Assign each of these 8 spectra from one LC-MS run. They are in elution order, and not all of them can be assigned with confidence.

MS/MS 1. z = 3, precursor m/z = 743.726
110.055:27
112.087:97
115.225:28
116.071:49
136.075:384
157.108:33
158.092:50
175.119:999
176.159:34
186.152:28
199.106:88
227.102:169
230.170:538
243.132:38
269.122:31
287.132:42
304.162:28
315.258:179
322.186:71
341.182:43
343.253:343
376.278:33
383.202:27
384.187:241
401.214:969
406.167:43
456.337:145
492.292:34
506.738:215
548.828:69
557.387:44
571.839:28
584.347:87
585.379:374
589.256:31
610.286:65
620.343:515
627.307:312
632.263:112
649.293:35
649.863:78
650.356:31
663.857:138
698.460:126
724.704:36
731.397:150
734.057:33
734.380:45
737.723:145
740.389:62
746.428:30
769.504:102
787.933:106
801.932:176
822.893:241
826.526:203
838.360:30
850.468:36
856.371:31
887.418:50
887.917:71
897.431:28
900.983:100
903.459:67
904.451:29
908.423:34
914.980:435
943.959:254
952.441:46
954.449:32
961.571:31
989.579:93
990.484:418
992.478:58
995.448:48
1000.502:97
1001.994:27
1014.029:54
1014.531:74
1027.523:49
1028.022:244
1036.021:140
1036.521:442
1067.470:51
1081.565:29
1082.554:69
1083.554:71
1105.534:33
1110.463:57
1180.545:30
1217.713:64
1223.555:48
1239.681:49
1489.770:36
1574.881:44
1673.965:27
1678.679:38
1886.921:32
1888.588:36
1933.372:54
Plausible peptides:
1. [TMT6plex]-IIELAGYLDSYIPEPER and a sodium ion in place of a proton (+21.982 Da), position not fixed by the fragments, 90%
Peak identities: immonium R-NH3 at 112.09 | immonium Y at 136.08 | y1-H2O at 157.11 | y1-NH3 at 158.09 | y1 at 175.12 | int PE-CO at 199.11 | int PE at 227.10 | intact tag at 230.17 | int IE at 243.13 | y2-NH3 at 287.13 | y2 at 304.16 | a1 at 315.26 | b1 at 343.25 | y3-H2O at 383.20 | y3-NH3 at 384.19 | y3 at 401.21 | b2 at 456.34 | a3 at 557.39 | b3 at 585.38 | y5-NH3 at 610.29 | y5 at 627.31 | b4 at 698.46 | prec-H2O 3+ at 737.72 | y6 at 740.39 | b5 at 769.50 | y14 2+ at 822.89 | b6 at 826.53 | y15 2+ at 887.42 | y15 2+ 13C at 887.92 | y7 at 903.46 | y16 2+ at 943.96 | b7 at 989.58 | y8 at 990.48 | y9-NH3 at 1110.46 | y10-NH3 at 1223.56 | b9 at 1239.68 | b11 at 1489.77 | y16 at 1886.92

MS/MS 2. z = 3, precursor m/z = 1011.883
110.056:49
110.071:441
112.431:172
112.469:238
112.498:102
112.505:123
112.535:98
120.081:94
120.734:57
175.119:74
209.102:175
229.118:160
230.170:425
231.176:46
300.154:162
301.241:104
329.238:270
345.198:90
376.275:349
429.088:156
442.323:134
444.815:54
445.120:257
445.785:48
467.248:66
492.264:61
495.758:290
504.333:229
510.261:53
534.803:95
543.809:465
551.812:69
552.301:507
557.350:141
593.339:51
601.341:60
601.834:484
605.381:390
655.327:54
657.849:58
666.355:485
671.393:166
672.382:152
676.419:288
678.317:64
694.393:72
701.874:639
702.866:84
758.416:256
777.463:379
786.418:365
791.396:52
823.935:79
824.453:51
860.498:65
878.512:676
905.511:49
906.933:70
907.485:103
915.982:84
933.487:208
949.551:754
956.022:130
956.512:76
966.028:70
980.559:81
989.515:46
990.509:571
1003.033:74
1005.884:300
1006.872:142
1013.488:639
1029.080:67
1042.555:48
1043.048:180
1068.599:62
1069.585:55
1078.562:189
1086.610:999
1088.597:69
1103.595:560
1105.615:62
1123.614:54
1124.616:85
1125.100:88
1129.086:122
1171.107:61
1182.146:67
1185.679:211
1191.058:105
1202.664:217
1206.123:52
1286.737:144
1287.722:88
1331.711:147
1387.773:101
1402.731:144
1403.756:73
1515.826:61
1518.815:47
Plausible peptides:
1. [TMT6plex]-VIN[Deamidated]DNFGIVEALMTTVHATTATQK[TMT6plex], 80%
2. [TMT6plex]-VINDN[Deamidated]FGIVEALMTTVHATTATQK[TMT6plex], 10%
Peak identities (best match): immonium H at 110.07 | immonium F at 120.08 | int HA at 209.10 | int IN[Deamidated] at 229.12 | intact tag at 230.17 | int VEA at 300.15 | a1 at 301.24 | b1 at 329.24 | y1 at 376.28 | b2 at 442.32 | y2 at 504.33 | y8-H2O 2+ at 534.80 | y8 2+ at 543.81 | b3 at 557.35 | y9 2+ at 593.34 | y3 at 605.38 | b4 at 672.38 | y4 at 676.42 | y11 2+ at 694.39 | y5 at 777.46 | b5 at 786.42 | y6-H2O at 860.50 | y6 at 878.51 | y15-H2O 2+ at 907.49 | b6 at 933.49 | y7 at 949.55 | y16 2+ at 966.03 | b7 at 990.51 | prec-H2O 3+ at 1005.88 | y18-NH3 2+ at 1042.56 | b17 2+ at 1043.05 | y8-H2O at 1068.60 | y8-NH3 at 1069.59 | b18 2+ at 1078.56 | y8 at 1086.61 | b8 at 1103.60 | y19 2+ at 1124.62 | b19 2+ at 1129.09 | b20-NH3 2+ at 1171.11 | y9 at 1185.68 | b9 at 1202.66 | b21-H2O 2+ at 1206.12 | y10 at 1286.74 | b10 at 1331.71 | y11 at 1387.77 | b11 at 1402.73 | b12 at 1515.83 | y12 at 1518.82

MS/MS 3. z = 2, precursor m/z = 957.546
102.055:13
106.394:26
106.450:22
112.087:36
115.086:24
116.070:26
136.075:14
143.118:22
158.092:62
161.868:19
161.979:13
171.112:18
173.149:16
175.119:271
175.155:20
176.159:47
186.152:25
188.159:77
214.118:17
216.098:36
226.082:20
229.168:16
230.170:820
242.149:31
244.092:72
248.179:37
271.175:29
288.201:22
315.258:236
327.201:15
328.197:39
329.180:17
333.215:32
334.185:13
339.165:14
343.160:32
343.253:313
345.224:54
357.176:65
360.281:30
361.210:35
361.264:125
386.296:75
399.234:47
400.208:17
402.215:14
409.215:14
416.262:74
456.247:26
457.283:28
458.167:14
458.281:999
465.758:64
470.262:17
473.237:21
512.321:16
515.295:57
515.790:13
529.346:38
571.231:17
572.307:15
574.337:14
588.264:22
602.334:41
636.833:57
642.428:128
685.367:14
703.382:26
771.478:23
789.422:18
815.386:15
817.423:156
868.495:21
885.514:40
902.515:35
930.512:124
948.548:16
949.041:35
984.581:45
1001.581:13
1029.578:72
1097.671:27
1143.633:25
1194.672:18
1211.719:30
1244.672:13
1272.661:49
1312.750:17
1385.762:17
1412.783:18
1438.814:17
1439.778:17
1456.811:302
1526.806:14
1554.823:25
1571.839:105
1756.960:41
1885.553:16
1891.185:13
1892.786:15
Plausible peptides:
1. [TMT6plex]-LN[Deamidated]GSTNLVNELIAGLR, 90%
Calculated mass: 1913.0785 Da
Peak identities: immonium E at 102.06 | immonium R-NH3 at 112.09 | int GL-CO at 143.12 | y1-NH3 at 158.09 | int GL at 171.11 | y1 at 175.12 | int VN at 214.12 | int TN at 216.10 | int NE-H2O at 226.08 | intact tag at 230.17 | int IAG at 242.15 | int NE at 244.09 | y2-NH3 at 271.18 | y2 at 288.20 | a1 at 315.26 | int NLV at 327.20 | y3-NH3 at 328.20 | int TNL at 329.18 | int NEL-H2O at 339.17 | int VNE at 343.16 | b1 at 343.25 | y3 at 345.22 | int NEL at 357.18 | y4-NH3 at 399.23 | y4 at 416.26 | int LVNE at 456.25 | b2 at 458.28 | int NELI at 470.26 | y5-NH3 at 512.32 | y5 at 529.35 | a4 at 574.34 | b4 at 602.33 | y6 at 642.43 | b5-H2O at 685.37 | b5 at 703.38 | y7 at 771.48 | b6 at 817.42 | y8-NH3 at 868.50 | y8 at 885.51 | a7 at 902.52 | b7 at 930.51 | prec-H2O 2+ at 948.55 | prec-NH3 2+ at 949.04 | y9 at 984.58 | a8 at 1001.58 | b8 at 1029.58 | y10 at 1097.67 | y11-NH3 at 1194.67 | y11 at 1211.72 | a10 at 1244.67 | b10 at 1272.66 | y12 at 1312.75 | y14-H2O at 1438.81 | y14-NH3 at 1439.78 | y14 at 1456.81 | y15-NH3 at 1554.82 | y15 at 1571.84

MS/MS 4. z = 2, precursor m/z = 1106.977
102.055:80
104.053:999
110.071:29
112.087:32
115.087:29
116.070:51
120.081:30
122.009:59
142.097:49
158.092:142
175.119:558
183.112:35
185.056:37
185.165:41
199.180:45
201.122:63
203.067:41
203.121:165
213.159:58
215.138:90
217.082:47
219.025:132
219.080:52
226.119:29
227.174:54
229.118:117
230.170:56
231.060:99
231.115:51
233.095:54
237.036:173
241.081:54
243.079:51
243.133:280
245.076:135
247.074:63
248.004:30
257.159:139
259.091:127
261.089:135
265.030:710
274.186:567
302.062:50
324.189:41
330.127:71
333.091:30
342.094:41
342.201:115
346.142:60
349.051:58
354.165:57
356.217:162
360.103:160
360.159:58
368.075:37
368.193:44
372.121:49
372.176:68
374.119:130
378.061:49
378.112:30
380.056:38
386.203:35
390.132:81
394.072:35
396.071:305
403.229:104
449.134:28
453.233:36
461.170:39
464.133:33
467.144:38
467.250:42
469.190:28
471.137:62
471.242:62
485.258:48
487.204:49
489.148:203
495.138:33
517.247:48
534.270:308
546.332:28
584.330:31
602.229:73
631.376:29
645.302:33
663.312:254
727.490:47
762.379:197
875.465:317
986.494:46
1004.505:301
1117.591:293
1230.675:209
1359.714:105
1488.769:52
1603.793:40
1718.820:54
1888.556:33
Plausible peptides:
1. C[+45.9877]DMVDDEELLELVEMEVR, 90%
Peak identities: immonium E at 102.06 | immonium M at 104.05 | immonium R-NH3 at 112.09 | a1 at 122.01 | y1-NH3 at 158.09 | y1 at 175.12 | int LV-CO at 185.17 | int LL-CO at 199.18 | int VE-CO at 201.12 | int DD-CO at 203.07 | int MV-CO at 203.12 | int LV at 213.16 | int EL-CO at 215.14 | int DE-CO at 217.08 | int DM-CO at 219.08 | int LL at 227.17 | int VE at 229.12 | int DD at 231.06 | int MV at 231.12 | int EM-CO at 233.10 | a2 at 237.04 | int EE-H2O at 241.08 | int EM-H2O at 243.08 | int EL at 243.13 | int DE at 245.08 | int DM at 247.07 | y2-NH3 at 257.16 | int EE at 259.09 | int EM at 261.09 | b2 at 265.03 | y2 at 274.19 | int ELV-H2O at 324.19 | int VDD at 330.13 | int DDE-H2O at 342.09 | int ELV at 342.20 | int DMV at 346.14 | int EEL-H2O at 354.17 | int ELL at 356.22 | int DDE at 360.10 | int VEM at 360.16 | a3 at 368.08 | int EME-H2O at 372.12 | int EEL at 372.18 | int DEE at 374.12 | b3-H2O at 378.06 | y3-NH3 at 386.20 | int EME at 390.13 | b3 at 396.07 | y3 at 403.23 | int DMVD at 461.17 | a4 at 467.14 | int ELVE at 471.24 | int EELL at 485.26 | int DEEL at 487.20 | int DDEE at 489.15 | b4 at 495.14 | y4-NH3 at 517.25 | y4 at 534.27 | y5-H2O at 645.30 | y5 at 663.31 | y6 at 762.38 | y7 at 875.47 | y8-H2O at 986.49 | y8 at 1004.51 | y9 at 1117.59 | y10 at 1230.68 | y11 at 1359.71 | y12 at 1488.77 | y13 at 1603.79 | y14 at 1718.82

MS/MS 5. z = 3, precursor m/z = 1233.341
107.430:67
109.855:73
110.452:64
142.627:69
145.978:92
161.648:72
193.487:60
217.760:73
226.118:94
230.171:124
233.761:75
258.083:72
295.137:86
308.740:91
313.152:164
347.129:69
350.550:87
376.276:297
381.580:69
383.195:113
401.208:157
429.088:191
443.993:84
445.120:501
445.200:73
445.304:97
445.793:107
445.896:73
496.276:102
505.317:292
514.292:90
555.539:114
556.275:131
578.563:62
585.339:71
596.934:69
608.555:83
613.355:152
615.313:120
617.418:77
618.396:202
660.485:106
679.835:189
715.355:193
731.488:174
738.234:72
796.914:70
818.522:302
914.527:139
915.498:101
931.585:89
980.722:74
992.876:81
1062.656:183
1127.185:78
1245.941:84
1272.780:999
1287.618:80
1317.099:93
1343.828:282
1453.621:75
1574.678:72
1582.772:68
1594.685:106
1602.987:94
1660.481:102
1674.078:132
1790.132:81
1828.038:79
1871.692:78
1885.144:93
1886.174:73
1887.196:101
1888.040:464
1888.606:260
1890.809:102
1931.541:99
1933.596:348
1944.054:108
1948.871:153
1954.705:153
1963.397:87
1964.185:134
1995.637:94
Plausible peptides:
1. LGTEIVSSQDGSIAALLGASPGASTAAPIMLSLLEK[TMT6plex], 90%
Calculated mass: 3697.0062 Da | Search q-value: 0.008
Peak identities: int PGA at 226.12 | intact tag at 230.17 | int GASP at 313.15 | y1 at 376.28 | b4-H2O at 383.20 | b4 at 401.21 | b5-H2O at 496.28 | y2 at 505.32 | b5 at 514.29 | b6 at 613.36 | y3 at 618.40 | y4 at 731.49 | y5 at 818.52 | y16 2+ at 914.53 | y6 at 931.59 | y7 at 1062.66 | y9 at 1272.78 | b13 at 1287.62 | y10 at 1343.83 | y16 at 1828.04

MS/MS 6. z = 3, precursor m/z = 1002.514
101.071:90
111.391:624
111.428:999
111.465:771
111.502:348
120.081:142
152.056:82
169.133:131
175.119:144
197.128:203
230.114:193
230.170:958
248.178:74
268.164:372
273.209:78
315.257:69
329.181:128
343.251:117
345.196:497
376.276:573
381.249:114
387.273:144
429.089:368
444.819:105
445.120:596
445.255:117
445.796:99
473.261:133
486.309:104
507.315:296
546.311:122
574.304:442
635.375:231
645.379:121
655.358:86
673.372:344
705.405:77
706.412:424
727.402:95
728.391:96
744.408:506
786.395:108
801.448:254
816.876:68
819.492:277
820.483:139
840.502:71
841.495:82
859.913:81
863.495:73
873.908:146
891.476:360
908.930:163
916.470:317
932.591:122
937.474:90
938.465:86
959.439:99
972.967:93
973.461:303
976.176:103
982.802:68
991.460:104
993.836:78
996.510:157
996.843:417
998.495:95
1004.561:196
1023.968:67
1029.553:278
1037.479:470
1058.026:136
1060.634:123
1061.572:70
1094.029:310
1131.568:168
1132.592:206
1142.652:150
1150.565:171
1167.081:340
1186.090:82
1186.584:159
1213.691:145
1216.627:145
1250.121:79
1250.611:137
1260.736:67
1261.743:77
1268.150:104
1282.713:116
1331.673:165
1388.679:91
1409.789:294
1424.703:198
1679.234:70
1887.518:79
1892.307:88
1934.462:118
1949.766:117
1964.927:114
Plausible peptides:
1. [TMT6plex]-DQTVAFLGAGSAGC[Methylthio]GIAEQIIAQMK[TMT6plex] and a sodium ion in place of a proton (+21.982 Da), position not fixed by the fragments, 40%
Peak identities: immonium Q at 101.07 | immonium F at 120.08 | intact tag at 230.17 | int QTV at 329.18 | b1 at 345.20 | y1 at 376.28 | a2 at 445.26 | b2 at 473.26 | y2 at 507.32 | a3 at 546.31 | b3 at 574.30 | y3 at 635.38 | a4 at 645.38 | b4-H2O at 655.36 | b4 at 673.37 | y4 at 706.41 | b5 at 744.41 | y5 at 819.49 | b6 at 891.48 | y6 at 932.59 | y16 2+ at 937.47 | y17 2+ at 972.97 | prec-H2O 3+ at 996.51 | prec-NH3 3+ at 996.84 | b7 at 1004.56 | y19 2+ at 1058.03 | y7 at 1060.63 | b8 at 1061.57 | y20 2+ at 1131.57 | y21 2+ at 1167.08 | y22 2+ at 1216.63 | y9 at 1282.71

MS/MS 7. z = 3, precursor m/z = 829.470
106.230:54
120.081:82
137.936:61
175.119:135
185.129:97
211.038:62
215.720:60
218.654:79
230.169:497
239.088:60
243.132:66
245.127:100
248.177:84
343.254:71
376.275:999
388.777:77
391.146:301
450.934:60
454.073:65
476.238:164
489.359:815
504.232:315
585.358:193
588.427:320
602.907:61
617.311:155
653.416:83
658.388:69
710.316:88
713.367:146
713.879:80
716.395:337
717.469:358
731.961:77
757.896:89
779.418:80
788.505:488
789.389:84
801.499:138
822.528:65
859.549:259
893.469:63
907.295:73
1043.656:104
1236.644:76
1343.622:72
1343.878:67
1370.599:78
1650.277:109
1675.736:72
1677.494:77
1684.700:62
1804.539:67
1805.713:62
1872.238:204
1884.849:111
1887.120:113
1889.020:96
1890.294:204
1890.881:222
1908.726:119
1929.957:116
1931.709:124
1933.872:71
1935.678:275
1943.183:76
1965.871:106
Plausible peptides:
1. AC[+45.9877]IGIITNPVNTTVAIAAEVLK[+229.1629], 90%
Peak identities: intact tag at 230.17 | y1 at 376.28 | b4 at 391.15 | a5 at 476.24 | y2 at 489.36 | b5 at 504.23 | y3 at 588.43 | b6 at 617.31 | y4 at 717.47 | y5 at 788.51 | y6 at 859.55 | y8 at 1043.66

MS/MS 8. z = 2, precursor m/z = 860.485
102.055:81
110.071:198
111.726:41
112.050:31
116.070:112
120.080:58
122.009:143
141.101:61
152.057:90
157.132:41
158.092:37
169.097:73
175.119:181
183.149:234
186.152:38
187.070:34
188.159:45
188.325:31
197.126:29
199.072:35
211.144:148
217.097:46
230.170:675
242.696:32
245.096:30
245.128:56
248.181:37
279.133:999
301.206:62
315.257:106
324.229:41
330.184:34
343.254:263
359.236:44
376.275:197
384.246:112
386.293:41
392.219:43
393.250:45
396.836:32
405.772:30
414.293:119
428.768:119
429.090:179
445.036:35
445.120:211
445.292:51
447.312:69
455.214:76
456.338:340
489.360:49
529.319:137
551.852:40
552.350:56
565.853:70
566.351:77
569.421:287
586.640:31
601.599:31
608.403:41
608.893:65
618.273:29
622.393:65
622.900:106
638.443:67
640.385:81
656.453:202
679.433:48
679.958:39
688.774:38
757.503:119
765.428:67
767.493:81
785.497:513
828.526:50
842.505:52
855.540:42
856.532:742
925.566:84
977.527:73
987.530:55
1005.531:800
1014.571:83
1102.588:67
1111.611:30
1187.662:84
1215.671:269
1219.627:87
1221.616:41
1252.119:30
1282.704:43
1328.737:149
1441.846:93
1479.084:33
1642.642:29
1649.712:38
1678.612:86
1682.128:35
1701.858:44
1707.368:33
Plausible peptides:
1. [+229.1629]-LLLSEAC[+45.9877]PLILPY, 90%
Peak identities: immonium E at 102.06 | int PL-CO at 183.15 | int PL at 211.14 | intact tag at 230.17 | y2 at 279.13 | a1 at 315.26 | int PLI at 324.23 | b1 at 343.25 | y3 at 392.22 | b2 at 456.34 | b3 at 569.42 | b4-H2O at 638.44 | b4 at 656.45 | a5 at 757.50 | b5-H2O at 767.49 | b5 at 785.50 | b6 at 856.53 | b7-H2O at 987.53 | b7 at 1005.53 | b8 at 1102.59 | b9 at 1215.67 | b10 at 1328.74 | b11 at 1441.85

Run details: A single TMT-labelled proteomics run of an Erwinia sample, apparently testing acquisition settings (Top10 HCD, isolation width 2, stepped collision energy 45, 60 min gradient). Enzymatic digestion was performed using trypsin. Precursors were fragmented using HCD.